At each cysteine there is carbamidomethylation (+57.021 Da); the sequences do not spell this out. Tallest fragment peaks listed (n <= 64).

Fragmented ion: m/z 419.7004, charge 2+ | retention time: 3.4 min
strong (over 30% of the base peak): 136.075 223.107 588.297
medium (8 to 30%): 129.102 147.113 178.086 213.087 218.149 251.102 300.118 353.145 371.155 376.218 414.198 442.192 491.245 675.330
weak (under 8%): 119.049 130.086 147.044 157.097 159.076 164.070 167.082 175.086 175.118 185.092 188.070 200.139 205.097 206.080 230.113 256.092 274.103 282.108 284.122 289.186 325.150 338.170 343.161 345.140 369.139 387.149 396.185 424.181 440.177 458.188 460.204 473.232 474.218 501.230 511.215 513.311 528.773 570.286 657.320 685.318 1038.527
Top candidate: YSPDSAAK - 99%
Error: -0.7 ppm; Explained intensity: 83%; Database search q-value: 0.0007
Ion assignments:
y6	588.297
Imm-Y	136.075
a2	223.107
y4	376.218
y5	491.245
y7	675.330
int SPD	300.118
int PDSA	371.155
y1-H2O	129.102
y2	218.149
b2	251.102
int PD	213.087
y1	147.113
int PDSAA	442.192
y3	289.186
y6-H2O	570.286
int SP	185.092
y1-NH3	130.086
int SPD-H2O	282.108
int DSA-H2O	256.092
int DSA	274.103
int DSAA	345.140
int SAA	230.113
y2-H2O	200.139
int SP-CO	157.097
int SA	159.076
y5-H2O	473.232
int SP-H2O	167.082
y5-NH3	474.218
int SPDS	387.149
y7-H2O	657.320
y7++	338.170

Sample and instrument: Proteolysis: trypsin. Mass spectrometer used: Orbitrap Fusion Lumos.